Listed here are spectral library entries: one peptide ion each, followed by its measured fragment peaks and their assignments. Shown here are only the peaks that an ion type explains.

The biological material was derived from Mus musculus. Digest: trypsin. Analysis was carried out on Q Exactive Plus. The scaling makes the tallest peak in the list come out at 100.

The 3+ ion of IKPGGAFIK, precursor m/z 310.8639
1. 86.097;100 = immonium L/I
2. 84.081;63 = immonium K-NH3
3. 129.102;53 = y1-H2O
4. 70.066;28 = immonium P
5. 120.081;23 = immonium F
6. 147.112;23 = y1
7. 130.086;15 = y1-NH3
8. 689.395;14 = y7
9. 345.201;12 = y7 2+
10. 430.207;11 = int PGGAF
11. 409.249;11 = y8 2+
12. 592.344;9 = y6
13. 260.196;9 = y2
14. 283.140;8 = int PGGA
15. 407.265;7 = y3
16. 101.107;5 = immonium K
17. 212.102;5 = int PGG
18. 233.164;5 = int FI-CO
19. 671.387;3 = b7
20. 400.739;3 = y8-NH3 2+
21. 543.292;3 = int PGGAFI
22. 204.136;2 = y3 2+
23. 333.155;2 = int GGAF
24. 242.186;2 = b2
25. 283.175;2 = int KPG
26. 155.081;2 = int PG
27. 226.155;2 = int KP
28. 276.134;2 = int GAF
29. 535.320;2 = y5
30. 261.161;2 = int FI
31. 340.197;2 = int KPGG
Certainty: 99%

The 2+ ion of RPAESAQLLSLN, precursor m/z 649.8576
1. 740.365;100 = b7
2. 853.452;68 = b8
3. 133.060;57 = y1
4. 1035.562;47 = b10-H2O
5. 966.527;40 = b9
6. 938.532;33 = a9
7. 101.071;31 = immonium Q
8. 427.230;27 = b8 2+
9. 1053.570;26 = b10
10. 246.143;22 = y2
11. 370.685;16 = b7 2+
12. 825.460;15 = a8
13. 1036.550;12 = b10-NH3
14. 229.117;12 = y2-NH3
15. 612.311;11 = b6
16. 297.652;8 = b6-H2O 2+
17. 333.171;7 = y3
Certainty: 99%